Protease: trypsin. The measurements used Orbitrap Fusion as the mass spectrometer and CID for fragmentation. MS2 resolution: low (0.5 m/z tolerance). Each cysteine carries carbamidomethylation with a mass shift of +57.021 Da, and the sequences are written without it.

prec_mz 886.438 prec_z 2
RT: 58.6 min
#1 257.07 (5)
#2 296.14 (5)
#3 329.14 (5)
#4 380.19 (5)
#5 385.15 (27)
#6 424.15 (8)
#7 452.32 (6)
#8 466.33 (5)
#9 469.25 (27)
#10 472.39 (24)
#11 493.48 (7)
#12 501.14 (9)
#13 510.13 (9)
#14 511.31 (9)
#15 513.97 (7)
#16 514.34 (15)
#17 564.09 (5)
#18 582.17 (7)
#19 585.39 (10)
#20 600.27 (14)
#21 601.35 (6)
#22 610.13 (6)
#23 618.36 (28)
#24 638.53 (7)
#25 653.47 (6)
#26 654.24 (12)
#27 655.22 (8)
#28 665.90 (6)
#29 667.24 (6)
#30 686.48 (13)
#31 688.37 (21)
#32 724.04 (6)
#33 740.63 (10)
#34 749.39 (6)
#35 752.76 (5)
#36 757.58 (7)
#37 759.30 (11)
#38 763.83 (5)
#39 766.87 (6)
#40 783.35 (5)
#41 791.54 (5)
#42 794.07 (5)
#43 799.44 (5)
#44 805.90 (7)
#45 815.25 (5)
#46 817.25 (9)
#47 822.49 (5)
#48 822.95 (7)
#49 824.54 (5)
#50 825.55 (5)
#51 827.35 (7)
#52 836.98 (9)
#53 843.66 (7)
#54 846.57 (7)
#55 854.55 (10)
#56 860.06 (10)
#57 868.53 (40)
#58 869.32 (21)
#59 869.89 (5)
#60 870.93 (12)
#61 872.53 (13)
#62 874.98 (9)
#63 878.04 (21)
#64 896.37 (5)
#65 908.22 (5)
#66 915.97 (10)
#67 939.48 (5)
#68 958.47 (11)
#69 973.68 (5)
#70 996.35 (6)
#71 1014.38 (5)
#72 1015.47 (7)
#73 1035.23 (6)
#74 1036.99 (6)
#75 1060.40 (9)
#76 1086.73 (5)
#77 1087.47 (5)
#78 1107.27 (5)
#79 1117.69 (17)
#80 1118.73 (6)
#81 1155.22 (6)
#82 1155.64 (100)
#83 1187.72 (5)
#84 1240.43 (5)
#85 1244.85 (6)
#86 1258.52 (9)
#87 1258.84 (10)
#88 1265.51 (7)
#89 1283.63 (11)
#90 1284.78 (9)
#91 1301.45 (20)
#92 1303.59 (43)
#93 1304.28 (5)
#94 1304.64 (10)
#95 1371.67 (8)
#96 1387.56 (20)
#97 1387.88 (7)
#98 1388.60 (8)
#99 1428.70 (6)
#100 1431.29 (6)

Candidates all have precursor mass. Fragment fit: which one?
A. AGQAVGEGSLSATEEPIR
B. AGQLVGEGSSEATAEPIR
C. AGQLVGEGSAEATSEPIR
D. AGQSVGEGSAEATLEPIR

Candidate B.

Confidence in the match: 0.99
Assigned peaks:
385.15 → y3
514.34 → y4
585.39 → y5
686.48 → y6
757.58 → y7
1060.40 → y10
1117.69 → y11
1303.59 → y13
257.07 → b3
469.25 → b5
799.44 → b9
1015.47 → b11
1187.72 → b13
1258.84 → b14
1387.56 → b15
452.32 → b5-NH3
868.53 → b10-H2O or y8-H2O
1118.73 → y11 13C